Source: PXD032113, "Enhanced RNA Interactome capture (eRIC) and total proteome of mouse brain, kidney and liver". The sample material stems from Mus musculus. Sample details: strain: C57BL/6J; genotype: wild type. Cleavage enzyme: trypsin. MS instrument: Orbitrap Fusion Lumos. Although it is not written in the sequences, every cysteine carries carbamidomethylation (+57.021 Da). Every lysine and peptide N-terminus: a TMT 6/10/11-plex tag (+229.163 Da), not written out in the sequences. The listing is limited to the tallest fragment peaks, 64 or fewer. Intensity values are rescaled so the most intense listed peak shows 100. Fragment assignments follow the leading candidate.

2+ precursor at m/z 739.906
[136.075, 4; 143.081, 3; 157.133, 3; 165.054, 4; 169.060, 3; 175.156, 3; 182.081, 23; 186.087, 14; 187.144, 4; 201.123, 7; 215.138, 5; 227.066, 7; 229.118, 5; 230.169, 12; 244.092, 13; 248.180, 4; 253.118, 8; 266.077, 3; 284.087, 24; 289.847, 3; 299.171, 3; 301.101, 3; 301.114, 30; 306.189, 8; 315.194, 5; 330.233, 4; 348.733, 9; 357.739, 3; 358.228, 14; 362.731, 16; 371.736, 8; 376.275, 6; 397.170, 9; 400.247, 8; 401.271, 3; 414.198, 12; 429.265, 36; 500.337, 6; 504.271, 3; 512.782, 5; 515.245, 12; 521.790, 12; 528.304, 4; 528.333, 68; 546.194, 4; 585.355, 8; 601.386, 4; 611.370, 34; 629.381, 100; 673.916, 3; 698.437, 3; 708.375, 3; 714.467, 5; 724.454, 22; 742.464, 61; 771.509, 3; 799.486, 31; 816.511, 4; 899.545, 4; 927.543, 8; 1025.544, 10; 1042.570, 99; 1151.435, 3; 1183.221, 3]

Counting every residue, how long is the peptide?
The peptide has 12 residues.

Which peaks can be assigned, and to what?
imm. Y = 136.075, int. AA = 143.081, y(1)+ = 182.081, int. GQ = 186.087, int. TL-CO = 187.144, int. VT = 201.123, int. TL = 215.138, int. DL = 229.118, cleaved tag = 230.169, int. QD = 244.092, y(2)+ = 253.118, int. LGQ = 299.171, int. GQD = 301.114, a(1)+ = 330.233, b(1)+ = 358.228, a(2)+ = 401.271, int. LGQD = 414.198, b(2)+ = 429.265, a(3)+ = 500.337, b(3)+ = 528.333, a(4)+ = 601.386, b(4)-H2O+ = 611.370, b(4)+ = 629.381, a(5)+ = 714.467, b(5)-H2O+ = 724.454, b(5)+ = 742.464, b(6)+ = 799.486, a(7)+ = 899.545, b(7)+ = 927.543, b(8)-NH3+ = 1025.544, b(8)+ = 1042.570

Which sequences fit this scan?
QAVTLGQDLAAY [99%]

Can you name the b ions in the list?
b1, b2, b3, b4, b5, b6, b7 and b8.

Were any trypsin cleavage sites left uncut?
None were missed.

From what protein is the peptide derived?
APOBEC1 complementation factor (A1cf, Q5YD48), residues 563 to 574.

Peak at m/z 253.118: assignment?
The annotation at m/z 253.118 is y(2)+, which stands for the last 2 residues (AY), charge 1+.